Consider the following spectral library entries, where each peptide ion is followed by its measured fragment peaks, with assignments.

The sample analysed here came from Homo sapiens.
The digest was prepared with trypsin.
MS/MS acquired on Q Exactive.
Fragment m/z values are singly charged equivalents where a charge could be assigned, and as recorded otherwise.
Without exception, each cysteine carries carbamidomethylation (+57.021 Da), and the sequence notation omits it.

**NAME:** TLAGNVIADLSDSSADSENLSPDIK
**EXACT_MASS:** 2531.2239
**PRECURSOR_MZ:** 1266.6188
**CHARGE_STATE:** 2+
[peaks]
120.082 [0.17]
129.103 [0.16] (y1-H2O)
130.087 [0.09] (y1-NH3)
133.087 [0.13]
136.077 [0.13]
141.055 [0.12]
147.114 [0.17] (y1)
155.071 [0.46]
159.093 [0.10]
170.119 [0.09]
172.073 [0.10] (internal GN)
175.121 [0.13]
187.145 [0.21] (a2)
197.130 [0.08] (b2-H2O)
201.125 [0.09] (internal LS)
213.088 [0.17] (internal PD)
214.120 [0.12] (internal NV)
215.141 [0.32] (b2)
228.137 [0.11] (internal NL)
230.115 [0.08]
243.110 [0.28] (internal AGN)
260.198 [0.38] (y2)
271.142 [0.16] (internal GNV)
294.244 [0.10]
300.124 [0.07] (internal SPD)
301.189 [0.14]
314.185 [0.14]
326.174 [0.08] (internal PDI)
342.179 [0.29] (internal AGNV)
384.228 [0.09] (internal GNVI)
408.189 [0.09]
410.241 [0.22]
412.222 [0.11] (internal NLSP)
439.233 [0.11] (b5-H2O)
440.215 [0.25] (b5-NH3)
455.265 [0.10]
457.241 [0.15] (b5)
472.281 [1.00] (y4)
511.291 [0.11]
521.277 [0.21]
528.316 [0.18] (a6)
538.305 [0.24] (b6-H2O)
539.288 [0.30] (b6-NH3)
541.299 [0.09] (y5-H2O)
556.313 [0.51] (b6)
559.313 [0.55] (y5)
638.410 [0.08]
672.401 [0.18] (y6)
786.444 [0.30] (y7)
1002.513 [0.33] (y9)
1003.503 [0.10]
1096.679 [0.17]
1117.543 [0.28] (y10)
1181.739 [0.67]
1188.574 [0.10] (y11)
1275.623 [0.14] (y12)
1362.646 [0.28] (y13)
1477.682 [0.19] (y14)
1564.713 [0.25] (y15)
1677.794 [0.11] (y16)
1678.773 [0.08]
1792.819 [0.30] (y17)
1863.876 [0.28] (y18)
1976.922 [0.29] (y19)
END
Assignment confidence: very strong

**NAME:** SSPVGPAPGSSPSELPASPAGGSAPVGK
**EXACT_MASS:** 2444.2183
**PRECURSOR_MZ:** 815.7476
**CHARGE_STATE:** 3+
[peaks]
120.082 [0.09]
127.088 [0.07] (internal GP-CO)
129.103 [0.26] (y1-H2O)
130.087 [0.10] (y1-NH3)
136.077 [0.32]
141.103 [0.31] (internal PA-CO)
147.114 [0.17] (y1)
155.071 [0.09]
155.083 [0.09] (internal GP)
157.099 [0.09] (internal VG)
159.093 [0.10]
167.083 [0.08] (internal SP-H2O)
169.099 [0.39] (internal PA)
169.135 [0.19] (internal PV-CO)
175.121 [0.15]
178.054 [0.16]
183.150 [0.07] (internal LP-CO)
185.094 [0.11] (internal SP)
185.165 [0.14]
197.129 [0.14] (internal PV)
204.136 [0.26] (y2)
210.028 [0.09]
211.145 [0.07] (internal LP)
226.121 [0.07] (internal GPA)
228.136 [0.09]
238.120 [0.15] (internal PAS-H2O)
242.116 [0.12] (internal PGS)
254.116 [0.11] (b3-H2O)
254.153 [0.09] (internal PVG)
256.131 [0.36] (internal PAS)
272.127 [0.10] (b3)
371.197 [0.08] (b4)
400.259 [0.71] (y4)
419.270 [0.12]
422.245 [0.11] (internal PVGPA)
423.202 [0.08]
434.229 [0.09]
471.298 [0.09] (y5)
560.283 [0.11]
586.290 [0.08]
596.309 [0.10] (b7)
624.276 [0.10]
642.281 [0.12]
672.375 [0.37] (y8)
678.330 [0.08]
696.343 [0.13]
737.354 [0.12]
743.413 [0.21] (y9)
750.400 [0.10]
755.363 [0.23]
817.497 [0.17]
840.465 [1.00] (y10)
847.460 [0.13]
906.451 [0.10]
924.452 [0.20] (b11)
927.488 [0.25]
960.546 [0.09]
998.538 [0.14] (y12)
1061.590 [0.09]
1063.524 [0.08]
1095.589 [0.67] (y13)
1171.576 [0.11]
1211.575 [0.17]
1237.598 [0.08]
END
Assignment confidence: very strong

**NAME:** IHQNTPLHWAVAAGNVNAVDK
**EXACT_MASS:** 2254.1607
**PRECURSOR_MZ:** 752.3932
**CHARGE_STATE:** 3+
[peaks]
120.082 [0.18]
129.103 [0.42] (y1-H2O)
130.066 [0.11]
130.087 [0.21] (y1-NH3)
136.077 [0.26]
147.114 [0.34] (y1)
159.093 [0.59] (W immonium)
166.062 [0.63]
175.121 [0.21]
178.135 [0.10]
186.089 [0.10] (internal NA)
199.182 [0.42]
201.125 [0.14]
215.140 [0.11]
223.157 [0.26] (a2)
226.085 [0.12]
226.119 [0.10]
227.177 [0.39]
234.126 [0.35]
243.111 [0.16] (internal QN)
251.152 [1.00] (b2)
262.142 [0.34] (y2)
266.128 [0.10] (internal HQ)
361.210 [0.13] (y3)
379.211 [0.24] (b3)
432.249 [0.14] (y4)
456.222 [0.10]
527.261 [0.12]
546.292 [0.31] (y5)
594.302 [0.19] (b5)
598.299 [0.12]
605.299 [0.17]
631.322 [0.10]
673.350 [0.14] (b6-H2O)
674.332 [0.16] (b6-NH3)
691.356 [0.36] (b6)
706.342 [0.24]
732.366 [0.15]
787.420 [0.14] (b7-NH3)
804.442 [0.36] (b7)
816.425 [0.30] (y8)
819.426 [0.25]
828.416 [0.36]
847.401 [0.19]
877.448 [0.10]
887.466 [0.25] (y9)
913.511 [0.19] (a8)
932.512 [0.20]
934.428 [0.37]
941.497 [0.20] (b8)
941.504 [0.34]
948.474 [0.12]
958.506 [0.42] (y10)
1014.499 [0.18]
1057.573 [0.25] (y11)
1085.539 [0.29]
1099.587 [0.14]
1101.557 [0.21]
1120.514 [0.22]
1128.609 [0.30] (y12)
1198.621 [0.21] (b10)
1255.648 [0.10]
1278.582 [0.30]
1314.690 [0.11] (y13)
END
Assignment confidence: very strong

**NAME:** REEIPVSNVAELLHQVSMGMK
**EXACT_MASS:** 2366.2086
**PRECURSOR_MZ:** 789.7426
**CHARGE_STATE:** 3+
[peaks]
120.082 [0.34]
125.060 [0.06]
129.103 [0.26] (y1-H2O)
130.087 [0.22] (y1-NH3)
133.087 [0.10]
136.076 [0.15]
140.144 [0.16]
141.056 [0.13]
147.114 [0.32] (y1)
155.071 [0.61]
159.093 [0.07]
169.135 [0.08] (internal PV-CO)
173.082 [0.08]
178.054 [0.21]
197.130 [0.11] (internal PV)
200.141 [0.10] (internal QV-CO)
201.089 [0.07] (internal AE)
201.125 [0.07]
202.083 [0.11] (internal SN)
210.027 [0.13]
212.104 [0.09]
215.140 [0.10]
228.136 [0.11] (internal QV)
240.140 [0.09]
249.100 [0.07]
266.126 [0.08] (internal HQ)
278.155 [0.08] (y2)
285.160 [0.10] (internal NVA)
325.192 [0.12]
335.178 [0.14] (y3)
415.195 [0.16] (b3)
429.249 [0.07]
454.237 [0.08] (b8-H2O²⁺)
466.221 [0.09] (y4)
528.282 [0.76] (b4)
553.253 [0.23] (y5)
625.332 [0.29] (b5)
652.319 [0.24] (y6)
696.409 [0.08] (a6)
724.404 [0.38] (b6)
763.359 [0.10] (y7-NH3)
780.380 [0.28] (y7)
793.431 [0.14] (b7-H2O)
794.431 [0.18] (b14²⁺)
811.439 [0.22] (b7)
878.443 [0.16]
897.483 [0.14] (a8)
917.440 [0.68] (y8)
925.481 [1.00] (b8)
932.492 [0.14]
996.546 [0.13]
1024.547 [0.42] (b9)
1030.528 [0.24] (y9)
1095.604 [0.08]
1143.613 [0.07] (y10)
1196.633 [0.13] (a11)
1224.632 [0.55] (b11)
1272.650 [0.13] (y11)
1337.723 [0.16] (b12)
1343.686 [0.19] (y12)
1422.802 [0.18] (a13)
1450.799 [0.35] (b13)
1604.893 [0.08]
1715.924 [0.18] (b15)
END
Assignment confidence: very strong